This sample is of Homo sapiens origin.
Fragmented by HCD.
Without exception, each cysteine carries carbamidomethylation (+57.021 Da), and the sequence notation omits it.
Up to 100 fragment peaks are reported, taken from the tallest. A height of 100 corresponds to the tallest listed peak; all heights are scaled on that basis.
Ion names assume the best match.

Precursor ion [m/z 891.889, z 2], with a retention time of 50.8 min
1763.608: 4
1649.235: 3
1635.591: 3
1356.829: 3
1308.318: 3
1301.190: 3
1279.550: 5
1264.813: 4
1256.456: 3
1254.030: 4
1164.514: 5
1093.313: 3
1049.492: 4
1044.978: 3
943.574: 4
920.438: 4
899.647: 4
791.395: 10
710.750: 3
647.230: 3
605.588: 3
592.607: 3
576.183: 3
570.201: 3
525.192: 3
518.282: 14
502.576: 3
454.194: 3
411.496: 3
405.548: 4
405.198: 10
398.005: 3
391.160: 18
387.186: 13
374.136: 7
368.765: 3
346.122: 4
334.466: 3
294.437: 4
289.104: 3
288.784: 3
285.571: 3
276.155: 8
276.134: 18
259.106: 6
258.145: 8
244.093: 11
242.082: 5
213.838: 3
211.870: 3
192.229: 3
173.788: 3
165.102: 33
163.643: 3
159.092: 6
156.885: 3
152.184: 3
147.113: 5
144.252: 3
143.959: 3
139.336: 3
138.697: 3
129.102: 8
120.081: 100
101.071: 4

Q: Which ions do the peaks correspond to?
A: immonium Q (101.071), immonium F (120.081), y1-H2O (129.102), y1 (147.113), immonium W (159.092), internal-QD (244.093), y2-H2O (258.145), b2-NH3 (259.106), b2 (276.134), y2 (276.155), internal-EES (346.122), b3-NH3 (374.136), y3-H2O (387.186), b3 (391.160), y3 (405.198), y4 (518.282), y6 (791.395), y7 (920.438), y8 (1049.492), y9 (1164.514)

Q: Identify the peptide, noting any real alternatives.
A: FQDLDDEESWIEEK (secure)